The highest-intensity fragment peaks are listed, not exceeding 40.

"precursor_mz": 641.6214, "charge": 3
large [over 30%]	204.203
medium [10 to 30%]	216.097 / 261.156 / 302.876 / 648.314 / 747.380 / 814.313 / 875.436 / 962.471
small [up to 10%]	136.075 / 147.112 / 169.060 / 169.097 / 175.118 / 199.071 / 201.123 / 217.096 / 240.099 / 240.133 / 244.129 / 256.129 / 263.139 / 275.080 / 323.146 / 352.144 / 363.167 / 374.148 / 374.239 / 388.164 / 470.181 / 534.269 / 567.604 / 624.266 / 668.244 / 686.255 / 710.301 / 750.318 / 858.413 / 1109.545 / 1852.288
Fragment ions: 147.112 = y1 +K; 261.156 = y2 +N; 374.239 = y3 +L; 534.269 = y4 +C(cam); 648.314 = y5 +N; 747.380 = y6 +V; 875.436 = y7 +Q; 962.471 = y8 +S; 1109.545 = y9 +F; 323.146 = b3 +GQH; 470.181 = b4 +M(ox); 686.255 = b6 +SE; 814.313 = b7 +Q; 244.129 = y2-NH3; 858.413 = y7-NH3; 169.060 = b2-NH3; 668.244 = b6-H2O; 750.318 = b7-CH4SO; 216.097 = internal SQ; 275.080 = internal NC(cam); 363.167 = internal QFS; 374.148 = internal VNC(cam); 388.164 = internal NC(cam)L
Interpretation: GQHM(ox)SEQFSQVNC(cam)LNK
Posterior probability: 99%
Modified residues: oxidation on M4 and carbamidomethylation on C13
Mass error: +0.7 ppm
Backbone bonds with an ion: 12 of 15
Taxon: Mus musculus
Measured neutral mass: 1921.842 Da

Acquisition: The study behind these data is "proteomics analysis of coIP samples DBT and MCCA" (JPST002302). The specimen is from Mus musculus. Digest: trypsin. Fragmentation by HCD; spectra measured on Q Exactive.